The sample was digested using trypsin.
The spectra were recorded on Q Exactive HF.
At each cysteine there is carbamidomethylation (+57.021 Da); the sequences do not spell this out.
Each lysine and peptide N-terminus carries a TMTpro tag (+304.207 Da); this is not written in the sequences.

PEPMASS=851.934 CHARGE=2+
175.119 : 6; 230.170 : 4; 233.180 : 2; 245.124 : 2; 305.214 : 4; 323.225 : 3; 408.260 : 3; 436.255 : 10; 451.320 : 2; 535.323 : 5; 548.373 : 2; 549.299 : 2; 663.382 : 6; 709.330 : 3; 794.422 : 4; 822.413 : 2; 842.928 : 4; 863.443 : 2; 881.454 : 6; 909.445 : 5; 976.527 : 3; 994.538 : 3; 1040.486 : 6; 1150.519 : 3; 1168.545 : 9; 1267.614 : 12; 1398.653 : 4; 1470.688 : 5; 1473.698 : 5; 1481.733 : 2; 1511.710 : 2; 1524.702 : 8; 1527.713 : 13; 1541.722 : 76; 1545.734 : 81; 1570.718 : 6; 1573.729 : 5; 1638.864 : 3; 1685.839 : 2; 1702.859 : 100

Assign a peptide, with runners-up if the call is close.
MVQMSICSSLSR (high)

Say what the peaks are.
y1 175.119, y2-17 245.124, intact tag 305.214, a1 408.260, b1 436.255, b2 535.323, y5 549.299, b3 663.382, y6 709.330, b4 794.422, y7 822.413, p-18(2+) 842.928, b5-18 863.443, b5 881.454, y8 909.445, b6-18 976.527, b6 994.538, y9 1040.486, y10 1168.545, y11 1267.614, b11-17 1511.710, p 1702.859

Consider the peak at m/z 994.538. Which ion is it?
The peak at m/z 994.538 is b6: the first 6 residues (MVQMSI), charge 1+.

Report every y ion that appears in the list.
y1, y5, y6, y7, y8, y9, y10 and y11.

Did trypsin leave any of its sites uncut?
There are none.

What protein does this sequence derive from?
3'(2'),5'-bisphosphate nucleotidase 1 (Bpnt1, Q9Z1N4), residues 53 to 64.